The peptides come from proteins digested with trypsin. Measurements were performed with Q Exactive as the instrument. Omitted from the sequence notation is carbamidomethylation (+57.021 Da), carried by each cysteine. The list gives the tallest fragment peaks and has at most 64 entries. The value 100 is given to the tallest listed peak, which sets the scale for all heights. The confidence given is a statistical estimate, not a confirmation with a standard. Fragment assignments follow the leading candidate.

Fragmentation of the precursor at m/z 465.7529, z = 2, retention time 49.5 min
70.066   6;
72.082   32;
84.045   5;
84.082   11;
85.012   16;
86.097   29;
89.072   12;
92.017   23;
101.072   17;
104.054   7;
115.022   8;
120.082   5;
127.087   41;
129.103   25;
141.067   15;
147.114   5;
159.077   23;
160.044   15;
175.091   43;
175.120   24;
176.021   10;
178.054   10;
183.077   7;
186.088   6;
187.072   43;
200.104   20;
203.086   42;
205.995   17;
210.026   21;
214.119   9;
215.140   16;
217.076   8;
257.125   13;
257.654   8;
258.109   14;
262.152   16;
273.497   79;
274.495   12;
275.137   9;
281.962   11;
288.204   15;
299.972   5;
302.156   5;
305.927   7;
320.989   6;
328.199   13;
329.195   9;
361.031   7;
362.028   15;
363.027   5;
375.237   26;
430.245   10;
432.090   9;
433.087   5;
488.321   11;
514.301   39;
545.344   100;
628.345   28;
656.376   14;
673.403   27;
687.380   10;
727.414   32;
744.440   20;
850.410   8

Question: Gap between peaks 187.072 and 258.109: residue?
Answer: Difference 71.037, in line with alanine (A) (residue mass 71.037).

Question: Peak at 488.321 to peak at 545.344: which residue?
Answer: The interval measures 57.023 and matches glycine (G), residue mass 57.021.

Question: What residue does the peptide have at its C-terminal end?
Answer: Arginine, R.

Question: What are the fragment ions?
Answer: y1 (175.120), y2 (262.152), y3 (375.237), y4 (488.321), y5 (545.344), y6 (673.403), y7 (744.440), b2 (187.072), b3 (258.109), y6-NH3 (656.376), y6-H2O++ (328.199), y7-NH3 (727.414), a2 (159.077), int(AQG) (257.125), Q-NH3 immonium (84.045), L/I immonium (86.097), Q immonium (101.072)

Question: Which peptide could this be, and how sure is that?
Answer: ADAQGILSR
P(correct): 0.99